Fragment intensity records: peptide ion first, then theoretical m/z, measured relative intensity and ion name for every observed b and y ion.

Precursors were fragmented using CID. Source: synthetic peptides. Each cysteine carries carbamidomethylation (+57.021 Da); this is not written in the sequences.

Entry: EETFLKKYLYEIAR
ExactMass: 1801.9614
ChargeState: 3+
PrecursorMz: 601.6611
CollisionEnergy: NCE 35
mass: [246.16,259.09,326.18,359.24,360.14,438.74,464.25,488.28,520.28,528.30,576.82,592.35,620.29,648.89,651.35,658.35,722.42,764.43,772.95,779.41,814.93,837.47,876.48,927.49,1055.59]
height: [6,3,8,22,8,6,8,58,6,19,17,44,3,39,100,8,44,33,89,3,6,6,8,14,3]
annotation: ["y2","b2","y5++","y3","b3","b7++","y7++","y4","b8++","y8++","b9++","y9++","b5","y10++","y5","b10++","y11++","y6","y12++","b12++","b13++","y13++","b7","y7","y8"]

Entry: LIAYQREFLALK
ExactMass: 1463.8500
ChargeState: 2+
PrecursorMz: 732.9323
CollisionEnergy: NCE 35
mass: [227.18,260.20,298.21,331.23,444.32,502.80,511.28,567.82,584.33,589.33,591.39,603.34,619.85,659.88,676.39,720.43,745.44,874.48,876.53,1004.59,1021.55,1134.63,1167.65,1205.67,1238.69,1318.75]
height: [5,17,6,19,10,1,15,12,14,9,18,16,67,4,14,6,8,26,8,11,35,48,10,100,29,83]
annotation: ["b2","y2","b3","y3","y4","y8++","b8++","b9++","y9++","b5","y5","b10++","y10++","b11++","y11++","y6","b6","b7","y7","y8","b8","b9","y9","b10","y10","b11"]

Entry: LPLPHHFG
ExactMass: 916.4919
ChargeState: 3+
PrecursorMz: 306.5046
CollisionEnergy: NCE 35
mass: [211.14,223.11,297.64,324.23,348.20,354.18,402.71,594.28]
height: [10,2,2,3,4,8,100,5]
annotation: ["b2","y2","y5++","b3","b6++","y6++","y7++","y5"]

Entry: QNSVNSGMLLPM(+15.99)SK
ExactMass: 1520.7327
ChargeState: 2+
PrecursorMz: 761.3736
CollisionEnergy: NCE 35
mass: [330.14,381.18,429.21,478.23,543.25,547.27,591.32,596.81,630.28,640.32,687.31,697.34,704.40,818.35,835.44,892.46,931.43,979.50,1044.51,1093.54,1192.61,1279.64,1375.63]
height: [3,1,4,100,2,3,20,2,6,6,2,10,12,4,2,5,10,5,38,11,2,3,2]
annotation: ["b3","y3","b4","y4","b5","y10++","y5","y11++","b6","y12++","b7","y13++","y6","b8","y7","y8","b9","y9","b10","y10","y11","y12","b13"]

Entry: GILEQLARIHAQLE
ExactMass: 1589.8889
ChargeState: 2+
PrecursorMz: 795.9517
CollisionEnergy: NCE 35
mass: [261.14,389.20,460.24,541.30,566.34,589.84,597.30,601.85,654.38,665.88,710.38,722.43,725.42,767.44,866.48,881.52,937.52,994.60,1050.61,1131.66,1178.66,1202.70,1307.71,1330.76]
height: [3,3,4,1,10,2,14,17,6,67,10,100,3,5,8,12,8,28,5,31,3,16,1,1]
annotation: ["y2","y3","y4","b5","b10++","y10++","y5","b11++","b6","b12++","y6","b13++","b7","y13++","y7","b8","y8","b9","y9","b10","y10","b11","y11","b12"]

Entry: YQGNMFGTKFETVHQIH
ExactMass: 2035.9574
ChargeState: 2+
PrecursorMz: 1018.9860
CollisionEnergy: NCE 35
mass: [397.22,463.19,534.28,594.23,633.35,734.39,741.30,787.89,798.32,820.88,844.91,863.44,873.43,884.91,899.37,937.45,941.45,1010.51,1027.47,1138.60,1174.54,1239.65,1296.67,1303.58,1404.63,1443.74,1503.69,1574.78,1640.75,1745.84,1768.81,1881.90]
height: [4,1,14,3,3,8,3,2,2,13,1,7,24,72,2,2,100,9,2,8,4,4,16,9,3,10,13,3,8,2,6,5]
annotation: ["y3","b4","y4","b5","y5","y6","b6","y13++","b7","b14++","y14++","y7","y15++","b15++","b8","y16++","b16++","y8","b9","y9","b10","y10","y11","b11","b12","y12","b13","y13","b14","y15","b15","b16"]

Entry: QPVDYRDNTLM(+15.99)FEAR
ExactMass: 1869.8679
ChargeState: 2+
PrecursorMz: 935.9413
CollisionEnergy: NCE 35
mass: [716.34,773.85,823.39,871.91,874.41,997.48,1431.67]
height: [100,6,3,19,6,13,3]
annotation: ["y11++","y12++","y13++","y14++","b7","y8","y11"]

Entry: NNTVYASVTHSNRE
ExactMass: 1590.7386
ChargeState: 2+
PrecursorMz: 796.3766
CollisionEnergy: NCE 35
mass: [229.09,330.14,429.21,500.74,505.24,544.26,582.28,592.27,631.81,642.30,644.80,663.31,682.33,722.85,739.36,743.34,750.34,842.41,849.41,929.44,1000.48,1163.54,1262.61,1363.66]
height: [2,8,2,4,2,2,3,4,7,1,1,3,27,7,6,74,2,19,5,45,43,100,19,5]
annotation: ["b2","b3","b4","y9++","y4","b10++","y10++","b5","y11++","y5","b12++","b6","y12++","b13++","y13++","y6","b7","y7","b8","y8","y9","y10","y11","y12"]

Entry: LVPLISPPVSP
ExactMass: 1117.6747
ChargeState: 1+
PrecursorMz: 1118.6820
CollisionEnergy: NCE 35
mass: [399.22,496.28,536.38,583.31,623.41,696.39,817.52,906.53,916.59,1003.62,1005.60]
height: [3,40,1,10,2,2,2,27,40,100,2]
annotation: ["y4","y5","b5","y6","b6","y7","b8","y9","b9","b10","y10"]

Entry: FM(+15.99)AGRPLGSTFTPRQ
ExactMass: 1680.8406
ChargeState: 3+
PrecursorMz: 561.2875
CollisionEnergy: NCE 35
mass: [295.11,324.68,366.15,395.21,400.23,423.72,467.23,501.28,503.77,517.76,552.30,579.27,591.29,630.35,641.82,648.35,658.86,676.32,694.38,749.39,767.89,846.43,893.45,933.46,1034.51]
height: [11,1,5,4,11,2,5,14,2,8,2,1,5,2,6,15,30,8,100,4,21,2,4,2,2]
annotation: ["b2","y5++","b3","b7++","y3","b8++","b9++","y4","y9++","b10++","y10++","b5","b11++","y11++","b12++","y5","y12++","b6","y13++","y6","y14++","b8","y8","b9","b10"]

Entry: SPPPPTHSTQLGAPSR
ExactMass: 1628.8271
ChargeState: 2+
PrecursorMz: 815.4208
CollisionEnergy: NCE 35
mass: [359.20,626.33,674.85,714.36,723.38,771.90,916.48,1053.54,1251.64,1271.64,1348.70,1445.75]
height: [1,2,11,2,100,8,2,2,4,1,13,7]
annotation: ["y3","y12++","y13++","b7","y14++","y15++","y9","y10","y12","b13","y13","y14"]

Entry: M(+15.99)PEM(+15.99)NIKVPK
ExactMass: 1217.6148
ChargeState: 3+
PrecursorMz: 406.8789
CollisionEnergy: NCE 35
mass: [147.11,244.17,343.23,349.73,374.14,423.25,471.33,487.77,488.24,536.76]
height: [8,15,23,85,15,38,8,46,46,100]
annotation: ["y1","y2","y3","y6++","b3","y7++","y4","y8++","b8++","b9++"]

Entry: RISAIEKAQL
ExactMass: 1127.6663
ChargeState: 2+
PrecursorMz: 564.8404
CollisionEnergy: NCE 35
mass: [260.16,270.19,331.20,351.21,357.22,399.75,428.26,435.26,459.29,499.29,541.35,588.34,670.39,701.42,772.46,798.48,859.49,869.52,972.57]
height: [12,5,9,4,5,10,19,34,18,49,89,9,100,3,2,91,2,69,3]
annotation: ["y2","b2","y3","y6++","b3","b7++","b4","b8++","y4","b9++","b5","y5","b6","y6","y7","b7","y8","b8","y9"]